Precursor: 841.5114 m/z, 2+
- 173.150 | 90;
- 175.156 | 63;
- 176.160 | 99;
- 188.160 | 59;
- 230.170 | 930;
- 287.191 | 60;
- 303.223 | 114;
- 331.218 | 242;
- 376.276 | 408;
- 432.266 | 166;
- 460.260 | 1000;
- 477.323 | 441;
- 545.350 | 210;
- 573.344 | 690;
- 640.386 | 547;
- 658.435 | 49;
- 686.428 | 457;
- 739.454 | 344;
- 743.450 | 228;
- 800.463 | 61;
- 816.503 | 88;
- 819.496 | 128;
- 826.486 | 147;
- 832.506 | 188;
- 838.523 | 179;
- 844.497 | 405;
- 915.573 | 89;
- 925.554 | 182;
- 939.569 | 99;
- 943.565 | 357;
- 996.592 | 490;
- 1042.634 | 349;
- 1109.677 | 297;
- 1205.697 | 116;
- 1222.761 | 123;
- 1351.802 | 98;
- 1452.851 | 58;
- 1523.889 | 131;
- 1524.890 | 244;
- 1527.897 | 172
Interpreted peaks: 376.28 is y1 +K(tmt); 477.32 is y2 +T; 640.39 is y3 +Y; 739.45 is y4 +V; 838.52 is y5 +V; 939.57 is y6 +T; 996.59 is y7 +G; 1109.68 is y8 +L; 1222.76 is y9 +I; 1351.80 is y10 +E; 331.22 is b1 +(tmt)-T; 460.26 is b2 +E; 573.34 is b3 +I; 686.43 is b4 +L; 743.45 is b5 +G; 844.50 is b6 +T; 943.57 is b7 +V; 1042.63 is b8 +V; 1205.70 is b9 +Y; 826.49 is b6-18; 925.55 is b7-18; 303.22 is a1; 432.27 is a2; 545.35 is a3; 658.44 is a4; 816.50 is a6; 915.57 is a7; 832.51 is p-18^2; 230.17 is intact tag
Plausible peptides: {"(tmt)-TEILGTVVYTK(tmt)": "near certain, 99%"}
Chemical formula: C72[13C]8H134N14[15N]2O22
Calculated monoisotopic mass: 1681.0068 Da
Precursor mass error: +0.9 ppm
Stretches of unproven order: none

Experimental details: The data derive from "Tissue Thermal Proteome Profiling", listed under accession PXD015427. Taxon: Rattus norvegicus. For digestion, trypsin was used. Acquisition: HCD on Q Exactive.